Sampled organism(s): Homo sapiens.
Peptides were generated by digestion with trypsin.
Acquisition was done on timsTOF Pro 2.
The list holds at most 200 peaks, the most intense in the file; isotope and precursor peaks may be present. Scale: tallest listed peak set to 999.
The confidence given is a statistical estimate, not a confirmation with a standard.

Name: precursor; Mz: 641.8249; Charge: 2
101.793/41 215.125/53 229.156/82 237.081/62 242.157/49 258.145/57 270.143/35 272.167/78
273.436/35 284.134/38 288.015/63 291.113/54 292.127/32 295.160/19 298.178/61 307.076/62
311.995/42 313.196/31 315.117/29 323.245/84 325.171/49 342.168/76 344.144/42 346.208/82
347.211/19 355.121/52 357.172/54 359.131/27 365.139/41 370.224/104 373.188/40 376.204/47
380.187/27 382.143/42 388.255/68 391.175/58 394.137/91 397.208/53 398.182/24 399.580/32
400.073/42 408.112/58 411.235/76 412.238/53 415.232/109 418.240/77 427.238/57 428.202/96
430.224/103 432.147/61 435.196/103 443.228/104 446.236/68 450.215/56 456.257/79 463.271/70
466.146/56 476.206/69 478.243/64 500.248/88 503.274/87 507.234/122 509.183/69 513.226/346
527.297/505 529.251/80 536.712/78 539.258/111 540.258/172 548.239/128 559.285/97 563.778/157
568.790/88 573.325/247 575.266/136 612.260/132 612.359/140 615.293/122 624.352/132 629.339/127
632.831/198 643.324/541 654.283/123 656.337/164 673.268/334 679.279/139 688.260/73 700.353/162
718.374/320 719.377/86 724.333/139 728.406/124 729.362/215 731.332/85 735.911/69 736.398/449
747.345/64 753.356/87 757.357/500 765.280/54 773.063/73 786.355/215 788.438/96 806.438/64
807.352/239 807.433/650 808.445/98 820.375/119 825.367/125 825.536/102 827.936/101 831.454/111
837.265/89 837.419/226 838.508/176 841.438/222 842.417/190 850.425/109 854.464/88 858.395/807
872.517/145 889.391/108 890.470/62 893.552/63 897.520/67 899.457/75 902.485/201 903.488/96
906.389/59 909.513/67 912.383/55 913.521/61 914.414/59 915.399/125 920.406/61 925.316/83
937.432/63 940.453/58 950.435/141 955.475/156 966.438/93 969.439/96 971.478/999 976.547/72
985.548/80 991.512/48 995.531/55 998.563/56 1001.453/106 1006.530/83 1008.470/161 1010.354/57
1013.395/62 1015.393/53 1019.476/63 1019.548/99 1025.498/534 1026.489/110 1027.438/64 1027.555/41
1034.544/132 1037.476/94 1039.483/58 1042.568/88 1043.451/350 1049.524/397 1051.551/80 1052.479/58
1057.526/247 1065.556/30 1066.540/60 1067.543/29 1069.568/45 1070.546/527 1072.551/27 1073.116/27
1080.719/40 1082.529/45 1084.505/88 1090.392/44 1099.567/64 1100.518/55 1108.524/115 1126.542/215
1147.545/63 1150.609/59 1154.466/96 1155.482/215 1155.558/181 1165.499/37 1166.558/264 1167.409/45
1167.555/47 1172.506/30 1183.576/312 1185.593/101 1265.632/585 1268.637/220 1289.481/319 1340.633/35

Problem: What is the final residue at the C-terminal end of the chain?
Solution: The residue is lysine (K).

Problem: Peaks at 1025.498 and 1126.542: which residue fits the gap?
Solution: A residue mass of 101.048, that of threonine (T), matches the observed gap of 101.044.

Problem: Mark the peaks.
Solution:
y7: 807.433
y8: 1025.498
y6: 736.398
y10: 1183.576
y10-NH3: 1166.558
y5: 573.325
y9: 1126.542
y8-NH3: 1008.470
y9++: 563.778
y9-H2O: 1108.524
y3: 346.208
b4: 476.206
b8: 937.432
b8-NH3: 920.406
b3: 258.145
y10-NH3 isotope: 1167.555
y3 isotope: 347.211

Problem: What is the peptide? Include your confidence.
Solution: VGTW[Dioxidation]AYNLQAK, probability 90%

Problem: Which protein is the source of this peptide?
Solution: Calcium-activated chloride channel regulator 4 (CLCA4, Q14CN2), residues 562 to 572.

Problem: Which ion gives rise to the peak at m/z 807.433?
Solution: m/z 807.433 is due to y7, that is, the last 7 residues (AYNLQAK), charge 1+.

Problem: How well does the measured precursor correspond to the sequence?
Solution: We calculate m/z 641.8250, so the error is -0.1 ppm.

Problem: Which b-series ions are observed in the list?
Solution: b3, b4 and b8.